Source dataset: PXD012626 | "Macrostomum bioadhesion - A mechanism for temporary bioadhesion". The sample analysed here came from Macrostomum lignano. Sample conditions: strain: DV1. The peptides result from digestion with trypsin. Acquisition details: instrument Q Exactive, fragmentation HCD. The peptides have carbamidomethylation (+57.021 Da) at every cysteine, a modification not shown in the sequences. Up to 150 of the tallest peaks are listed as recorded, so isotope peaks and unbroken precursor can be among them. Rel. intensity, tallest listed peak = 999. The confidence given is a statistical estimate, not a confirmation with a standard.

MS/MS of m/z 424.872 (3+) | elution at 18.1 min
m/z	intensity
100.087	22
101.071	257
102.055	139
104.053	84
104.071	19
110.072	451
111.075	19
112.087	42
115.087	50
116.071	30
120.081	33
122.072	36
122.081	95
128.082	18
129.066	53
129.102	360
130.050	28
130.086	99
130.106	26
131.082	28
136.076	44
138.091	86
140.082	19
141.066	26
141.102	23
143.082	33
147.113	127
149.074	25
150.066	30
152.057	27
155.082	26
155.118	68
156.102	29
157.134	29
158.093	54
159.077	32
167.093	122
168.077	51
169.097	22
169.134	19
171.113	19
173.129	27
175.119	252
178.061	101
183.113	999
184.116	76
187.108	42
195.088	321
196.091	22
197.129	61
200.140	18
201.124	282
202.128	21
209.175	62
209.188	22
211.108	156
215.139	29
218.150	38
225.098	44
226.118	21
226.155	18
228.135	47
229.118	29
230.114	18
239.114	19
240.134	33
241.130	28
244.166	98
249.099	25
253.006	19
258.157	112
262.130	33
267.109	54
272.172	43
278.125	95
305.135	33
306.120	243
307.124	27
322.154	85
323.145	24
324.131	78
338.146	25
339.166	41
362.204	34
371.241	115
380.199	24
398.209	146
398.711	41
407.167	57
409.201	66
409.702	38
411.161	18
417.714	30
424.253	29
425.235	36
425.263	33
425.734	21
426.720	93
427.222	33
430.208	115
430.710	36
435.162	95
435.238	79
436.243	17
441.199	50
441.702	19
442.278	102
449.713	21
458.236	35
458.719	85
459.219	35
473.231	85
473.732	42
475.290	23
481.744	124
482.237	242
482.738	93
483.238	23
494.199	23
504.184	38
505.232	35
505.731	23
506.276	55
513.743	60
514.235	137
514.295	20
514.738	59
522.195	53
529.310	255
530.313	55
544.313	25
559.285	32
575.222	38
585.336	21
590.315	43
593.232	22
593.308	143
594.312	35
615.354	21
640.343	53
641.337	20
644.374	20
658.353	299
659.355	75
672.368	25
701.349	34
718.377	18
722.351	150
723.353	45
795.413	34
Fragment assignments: 175.119 (y1), 322.154 (y2), 435.238 (y3), 506.276 (y4), 593.308 (y5), 722.351 (y6), 430.208 (y7(2+)), 458.719 (y8(2+)), 229.118 (b2), 158.093 (y1-NH3), 258.157 (y2-CH4SO), 371.241 (y3-CH4SO), 442.278 (y4-CH4SO), 529.310 (y5-CH4SO), 658.353 (y6-CH4SO), 795.413 (y7-CH4SO), 398.209 (y7-CH4SO(2+)), 426.720 (y8-CH4SO(2+)), 449.713 (y8-H2O(2+)), 513.743 (y9-H2O(2+)), 514.235 (y9-NH3(2+)), 211.108 (b2-H2O), 339.166 (b3-H2O), 102.055 (a1), 201.124 (a2), 306.120 (int(GHE-H2O)), 323.145 (int(QGH)), 324.131 (int(GHE)), 411.161 (int(GHES)), 101.071 (immonium Q), 104.053 (immonium M), 110.072 (immonium H), 112.087 (immonium R-NH3), 111.075 (immonium H isotope), 202.128 (a2 isotope), 307.124 (int(GHE-H2O) isotope), 398.711 (y7-CH4SO(2+) isotope), 427.222 (y8-CH4SO(2+) isotope), 430.710 (y7(2+) isotope), 436.243 (y3 isotope), 459.219 (y8(2+) isotope), 514.738 (y9-NH3(2+) isotope), 530.313 (y5-CH4SO isotope), 594.312 (y5 isotope), 659.355 (y6-CH4SO isotope), 723.353 (y6 isotope)
Best hit: EVQGHESALM(ox)R (confidence 99%)
Elemental formula: C51H85N17O19S; Calculated mass: 1271.5928 Da; Intensity explained: 44%; Backbone bonds with an ion: 9 of 10; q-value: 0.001